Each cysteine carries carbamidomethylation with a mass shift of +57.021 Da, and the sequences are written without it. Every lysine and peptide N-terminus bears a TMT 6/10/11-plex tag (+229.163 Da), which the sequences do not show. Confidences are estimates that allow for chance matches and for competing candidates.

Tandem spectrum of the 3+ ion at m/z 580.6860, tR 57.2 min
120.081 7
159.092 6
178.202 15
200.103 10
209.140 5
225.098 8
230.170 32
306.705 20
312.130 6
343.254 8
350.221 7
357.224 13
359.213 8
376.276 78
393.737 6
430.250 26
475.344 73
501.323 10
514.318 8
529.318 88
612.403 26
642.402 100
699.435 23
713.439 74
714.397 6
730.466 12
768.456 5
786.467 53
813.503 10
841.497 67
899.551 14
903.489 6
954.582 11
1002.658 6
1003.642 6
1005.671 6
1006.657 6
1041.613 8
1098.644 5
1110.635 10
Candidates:
1. EAVIAQISSHVK: 99%
PTMs: only the fixed ones; Elemental formula: C72[13C]8H136N18[15N]2O22; Explained intensity: 88%; Cleavages seen: 11 of 11; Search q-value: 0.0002; Species: Mus musculus; Measured neutral mass: 1739.036 Da; Order not fixed by the main ion series: none
Explained peaks: 200.103 = int(AQ) | 225.098 = int(SH) | 230.170 = whole tag | 306.705 = y3²⁺ | 312.130 = int(SSH) | 350.221 = y4²⁺ | 359.213 = b1 | 376.276 = y1 | 393.737 = y5²⁺ | 430.250 = b2 | 475.344 = y2 | 501.323 = a3 | 529.318 = b3 | 612.403 = y3 | 642.402 = b4 | 699.435 = y4 | 713.439 = b5 | 768.456 = y5-H2O | 786.467 = y5 | 813.503 = a6 | 841.497 = b6 | 899.551 = y6 | 954.582 = b7 | 1041.613 = b8 | 1098.644 = y8 | 1110.635 = b9-H2O

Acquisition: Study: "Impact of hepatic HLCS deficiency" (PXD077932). This sample is of Mus musculus origin. Experimental condition: run type: fraction series; material: liver; genotype: Hlcs floxed; time: 24 h fasted; tmt mix: eGFP-injected control and iCre-injected Hlcs liver knockout; fraction: 11. Digested with trypsin. Recorded with HCD fragmentation (instrument: Orbitrap Fusion Lumos).